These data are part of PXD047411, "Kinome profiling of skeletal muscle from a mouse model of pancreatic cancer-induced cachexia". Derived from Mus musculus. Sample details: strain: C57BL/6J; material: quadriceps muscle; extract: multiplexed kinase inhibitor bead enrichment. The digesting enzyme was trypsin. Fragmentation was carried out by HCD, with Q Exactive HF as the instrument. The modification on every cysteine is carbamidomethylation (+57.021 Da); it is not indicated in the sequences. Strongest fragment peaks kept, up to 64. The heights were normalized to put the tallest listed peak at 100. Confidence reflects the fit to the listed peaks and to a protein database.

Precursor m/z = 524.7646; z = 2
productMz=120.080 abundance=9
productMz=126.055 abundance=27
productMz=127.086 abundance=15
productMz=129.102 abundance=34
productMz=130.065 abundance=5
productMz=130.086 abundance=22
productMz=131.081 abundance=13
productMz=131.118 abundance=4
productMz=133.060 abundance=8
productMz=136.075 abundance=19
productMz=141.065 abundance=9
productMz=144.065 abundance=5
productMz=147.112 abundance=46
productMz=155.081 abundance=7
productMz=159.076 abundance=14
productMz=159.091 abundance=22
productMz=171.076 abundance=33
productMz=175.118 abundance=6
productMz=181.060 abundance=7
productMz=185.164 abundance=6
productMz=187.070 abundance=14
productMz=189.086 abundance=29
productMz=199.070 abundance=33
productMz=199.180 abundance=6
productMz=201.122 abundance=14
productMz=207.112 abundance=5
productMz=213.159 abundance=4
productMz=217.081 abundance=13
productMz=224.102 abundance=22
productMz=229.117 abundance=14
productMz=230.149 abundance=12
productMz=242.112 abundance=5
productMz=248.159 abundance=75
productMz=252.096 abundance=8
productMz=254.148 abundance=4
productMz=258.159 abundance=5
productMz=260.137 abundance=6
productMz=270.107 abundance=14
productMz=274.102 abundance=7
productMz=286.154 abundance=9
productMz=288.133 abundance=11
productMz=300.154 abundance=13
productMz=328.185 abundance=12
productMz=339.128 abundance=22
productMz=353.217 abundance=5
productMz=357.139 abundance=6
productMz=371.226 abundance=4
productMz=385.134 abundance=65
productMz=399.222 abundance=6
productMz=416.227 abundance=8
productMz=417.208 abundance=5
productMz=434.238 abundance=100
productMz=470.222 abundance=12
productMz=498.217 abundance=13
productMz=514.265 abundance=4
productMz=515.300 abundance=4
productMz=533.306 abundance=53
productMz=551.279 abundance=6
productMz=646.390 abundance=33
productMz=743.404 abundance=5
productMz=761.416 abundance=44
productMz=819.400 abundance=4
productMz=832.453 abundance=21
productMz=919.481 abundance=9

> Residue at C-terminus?
The residue is lysine (K).

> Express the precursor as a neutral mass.
The calculation (m/z − 1.00728) × 2 returns 1047.515 Da.

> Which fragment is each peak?
147.11 -> y1 +K, 248.16 -> y2 +T, 434.24 -> y3 +W, 533.31 -> y4 +V, 646.39 -> y5 +L, 761.42 -> y6 +D, 832.45 -> y7 +A, 919.48 -> y8 +S, 217.08 -> b2 +ES, 129.10 -> y1-H2O, 130.09 -> y1-NH3, 230.15 -> y2-H2O, 416.23 -> y3-H2O, 417.21 -> y3-NH3, 515.30 -> y4-H2O, 743.40 -> y6-H2O, 199.07 -> b2-H2O, 270.11 -> b3-H2O, 385.13 -> b4-H2O, 498.22 -> b5-H2O, 189.09 -> a2, 131.08 -> internal SA-CO, 141.07 -> internal SA-H2O, 159.08 -> internal SA, 185.16 -> internal LV-CO, 187.07 -> internal AD, 201.12 -> internal DL-CO, 213.16 -> internal LV, 229.12 -> internal DL, 258.16 -> internal VW-CO, 260.14 -> internal WT-CO, 274.10 -> internal SAD, 286.15 -> internal VW, 288.13 -> internal WT, 300.15 -> internal ADL, 328.19 -> internal DLV, 399.22 -> internal ADLV, 514.27 -> internal DLVW, 159.09 -> imm(W)

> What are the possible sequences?
1) ESADLVWTK | near certain

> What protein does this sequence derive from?
Titin (Ttn, A2ASS6), residues 19607 to 19615.

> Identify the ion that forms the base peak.
m/z 434.238 is labelled y3, which refers to the last 3 residues (WTK), charge 1+.

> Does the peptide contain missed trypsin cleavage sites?
The peptide contains none.